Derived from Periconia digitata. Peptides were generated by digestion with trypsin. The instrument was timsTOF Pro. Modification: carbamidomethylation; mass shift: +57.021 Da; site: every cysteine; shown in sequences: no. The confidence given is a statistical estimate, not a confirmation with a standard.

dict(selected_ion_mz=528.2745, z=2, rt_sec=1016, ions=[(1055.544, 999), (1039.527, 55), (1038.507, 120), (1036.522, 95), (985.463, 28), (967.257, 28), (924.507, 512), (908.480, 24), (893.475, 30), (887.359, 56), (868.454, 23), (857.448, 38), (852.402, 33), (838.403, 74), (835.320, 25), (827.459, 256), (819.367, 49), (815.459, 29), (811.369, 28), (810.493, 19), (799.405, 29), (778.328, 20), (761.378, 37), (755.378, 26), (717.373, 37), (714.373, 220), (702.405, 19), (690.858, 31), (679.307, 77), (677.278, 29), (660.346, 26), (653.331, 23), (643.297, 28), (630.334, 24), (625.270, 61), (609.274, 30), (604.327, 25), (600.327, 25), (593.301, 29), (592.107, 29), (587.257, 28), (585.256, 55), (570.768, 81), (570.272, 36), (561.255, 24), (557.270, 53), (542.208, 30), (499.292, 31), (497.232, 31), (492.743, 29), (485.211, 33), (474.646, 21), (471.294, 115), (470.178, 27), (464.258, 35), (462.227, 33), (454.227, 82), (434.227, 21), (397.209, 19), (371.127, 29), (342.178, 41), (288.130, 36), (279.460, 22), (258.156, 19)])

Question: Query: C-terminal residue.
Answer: It is lysine (K).

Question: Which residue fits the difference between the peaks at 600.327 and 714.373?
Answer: Measured gap 114.046 versus residue mass 114.043: a match to asparagine (N).

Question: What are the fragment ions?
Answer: 342.178 b3, 454.227 internal PINE, 471.294 y5, 557.270 a5, 585.256 b5, 600.327 y6, 714.373 y7, 827.459 y8, 924.507 y9, 1055.544 precursor

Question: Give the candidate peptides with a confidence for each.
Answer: MPINEPAVGK (confidence 99%)

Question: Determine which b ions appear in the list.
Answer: b3 and b5.